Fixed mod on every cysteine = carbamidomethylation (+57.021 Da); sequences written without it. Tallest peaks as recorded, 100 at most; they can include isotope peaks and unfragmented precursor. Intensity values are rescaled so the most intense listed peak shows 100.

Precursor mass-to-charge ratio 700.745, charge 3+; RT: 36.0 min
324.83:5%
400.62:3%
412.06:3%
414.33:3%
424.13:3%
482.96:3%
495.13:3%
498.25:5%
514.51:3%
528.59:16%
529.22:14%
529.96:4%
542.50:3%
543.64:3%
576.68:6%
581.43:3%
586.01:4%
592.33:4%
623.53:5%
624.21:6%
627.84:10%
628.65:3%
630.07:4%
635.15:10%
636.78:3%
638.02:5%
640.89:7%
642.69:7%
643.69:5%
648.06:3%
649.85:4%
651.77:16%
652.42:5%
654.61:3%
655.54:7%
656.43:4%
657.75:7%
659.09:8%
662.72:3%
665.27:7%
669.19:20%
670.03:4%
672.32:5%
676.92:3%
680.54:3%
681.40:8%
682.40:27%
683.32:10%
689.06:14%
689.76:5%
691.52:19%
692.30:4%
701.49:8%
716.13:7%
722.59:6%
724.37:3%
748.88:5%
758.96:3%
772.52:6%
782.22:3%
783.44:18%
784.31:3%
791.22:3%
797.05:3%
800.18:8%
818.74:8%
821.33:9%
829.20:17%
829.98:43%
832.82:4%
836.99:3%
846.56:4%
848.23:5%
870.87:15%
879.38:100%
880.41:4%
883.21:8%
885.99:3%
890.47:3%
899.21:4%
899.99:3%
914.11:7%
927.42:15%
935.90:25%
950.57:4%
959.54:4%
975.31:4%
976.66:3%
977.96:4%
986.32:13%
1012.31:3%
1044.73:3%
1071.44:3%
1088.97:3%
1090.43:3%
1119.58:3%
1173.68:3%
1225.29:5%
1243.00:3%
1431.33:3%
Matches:
1. GATIVDLEKYNLNPALIKK: 99%
Elemental formula: C96H162N24O28; Calculated mass: 2099.1990 Da; Bond coverage: 11 of 18; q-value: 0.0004; Source protein: Arginine--tRNA ligase (argS, A0A2T5IM40); Protein's organism: Trichococcus patagoniensis; Order not fixed by the main ion series: G1-A2, L7-E8, N11-L12, P14-A15, L16-K19
Assignments: 669.19 is y6, 783.44 is y7, 1173.68 is y10, 651.77 is y11²⁺, 772.52 is y13²⁺, 829.98 is y14²⁺, 879.38 is y15²⁺, 935.90 is y16²⁺, 986.32 is y17²⁺, 927.42 is b9, 1090.43 is b10, 800.18 is b15²⁺, 529.22 is a6, 821.33 is y14-H2O²⁺ or y14-NH3²⁺, 870.87 is y15-H2O²⁺ or y15-NH3²⁺, 670.03 is y6+i, 784.31 is y7+i

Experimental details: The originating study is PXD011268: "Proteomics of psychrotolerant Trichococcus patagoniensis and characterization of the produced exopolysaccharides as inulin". This one is from Trichococcus patagoniensis. The sample: strain: DSM 18806T; material: cells; treatment: growth at 0 °C; extract: French press lysate, in-gel tryptic digest; fraction: gel slice b. Digest: trypsin. The peptide ions were fragmented by CID; the mass spectrometer was LTQ Orbitrap. Fragment tolerance: 0.5 m/z.